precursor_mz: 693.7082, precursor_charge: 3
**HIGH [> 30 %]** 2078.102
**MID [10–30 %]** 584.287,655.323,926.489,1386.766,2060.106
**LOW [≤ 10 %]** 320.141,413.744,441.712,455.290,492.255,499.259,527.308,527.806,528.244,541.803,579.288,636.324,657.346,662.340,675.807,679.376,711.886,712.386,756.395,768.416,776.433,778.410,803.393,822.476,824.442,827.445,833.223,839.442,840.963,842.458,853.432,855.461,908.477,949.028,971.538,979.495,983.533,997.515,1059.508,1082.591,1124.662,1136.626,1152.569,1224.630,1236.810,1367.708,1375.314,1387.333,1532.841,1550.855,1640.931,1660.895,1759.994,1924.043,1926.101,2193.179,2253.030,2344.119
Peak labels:
- QKVV internal, 455.29
- b10^2+, 492.26
- y9^2+, 499.26
- b11^2+, 541.80
- y4, 584.29
- y5, 655.32
- b6, 657.35
- y13^2+, 662.34
- y14^2+, 711.89
- b7, 756.40
- y6, 768.42
- y7, 839.44
- b8, 855.46
- b9-H2O, 908.48
- b9, 926.49
- y18^2+, 949.03
- y9-H2O, 979.50
- b10, 983.53
- y9, 997.52
- b11, 1082.59
- b12-NH3, 1136.63
- y12, 1224.63
- y15-H2O, 1532.84
- y15, 1550.86
- y16-H2O, 1660.90
- b19, 1924.04
Peptide matches:
- [Gln->pyro-Glu]-QAAFQKVVAGVASALAHKYH	99%
Modifications: cyclisation to pyroglutamate on the N-terminus
Formula: C96H147N27O25
Share of listed intensity explained: 39%
Cleavages seen: 13 of 19
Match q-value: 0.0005
Measured neutral mass: 2078.103 Da

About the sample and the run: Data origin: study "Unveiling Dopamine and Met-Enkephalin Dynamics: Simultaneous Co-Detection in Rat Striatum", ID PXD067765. Sample origin: Rattus norvegicus. The sample: material: striatal slice releasate; extract: C18 microbead capture. Digestion protocol: none (no protease). Mass spectrometer: timsTOF Pro 2.